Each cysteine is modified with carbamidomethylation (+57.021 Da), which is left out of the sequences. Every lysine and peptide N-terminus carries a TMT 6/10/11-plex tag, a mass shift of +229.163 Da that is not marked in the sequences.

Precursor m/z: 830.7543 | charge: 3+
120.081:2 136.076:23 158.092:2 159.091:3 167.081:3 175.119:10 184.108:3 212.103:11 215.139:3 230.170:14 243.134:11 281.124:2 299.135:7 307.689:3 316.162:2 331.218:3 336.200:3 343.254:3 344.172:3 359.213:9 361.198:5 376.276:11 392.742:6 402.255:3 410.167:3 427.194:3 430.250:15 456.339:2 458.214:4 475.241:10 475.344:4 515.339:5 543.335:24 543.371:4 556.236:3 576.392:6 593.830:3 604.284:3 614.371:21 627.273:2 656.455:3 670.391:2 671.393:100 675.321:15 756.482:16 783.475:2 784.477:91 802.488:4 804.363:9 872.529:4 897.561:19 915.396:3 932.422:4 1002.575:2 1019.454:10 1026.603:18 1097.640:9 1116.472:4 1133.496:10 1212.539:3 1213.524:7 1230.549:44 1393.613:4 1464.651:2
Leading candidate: EALAGLLEAYPNSQEAENWR (0.99)
Chemical formula: C107[13C]4H169N28[15N]O36 | Calculated mass: 2489.2390 Da | Mass error: +0.8 ppm | Intensity explained: 88% | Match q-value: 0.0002 | Measured neutral mass: 2489.241 Da | Residues the ladder does not order: none
Ion assignments: 671.393 b5 | 784.477 b6 | 1230.549 y10 | 543.335 b3 | 136.076 immonium Y | 614.371 b4 | 897.561 b7 | 1026.603 b8 | 756.482 a6 | 675.321 y5 | 430.250 b2 | 230.170 intact tag | 243.134 int(LE) | 212.103 int(PN) | 1133.496 y9 | 1019.454 y8 | 175.119 y1 | 475.241 y3 | 1097.640 b9 | 804.363 y6 | 359.213 b1 | 299.135 int(PNS) | 1213.524 y10-NH3 | 361.198 y2 | 515.339 a3 | 932.422 y7 | 1393.613 y11 | 458.214 y3-NH3 | 1116.472 y9-NH3 | 402.255 a2 | 604.284 y4 | 427.194 int(PNSQ) | 344.172 y2-NH3 | 556.236 int(PNSQE) | 159.091 immonium W | 915.396 y7-NH3 | 331.218 a1 | 215.139 int(LE-CO) | 184.108 int(PN-CO) | 1212.539 y10-H2O | 281.124 int(PNS-H2O) | 1464.651 y12 | 158.092 y1-NH3 | 627.273 int(PNSQEA)

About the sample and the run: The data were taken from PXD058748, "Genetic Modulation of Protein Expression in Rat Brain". The sample comes from Rattus norvegicus. The sample: material: whole brain. Cleavage enzyme: trypsin. Fragment spectra were generated by HCD and measured on Orbitrap Fusion.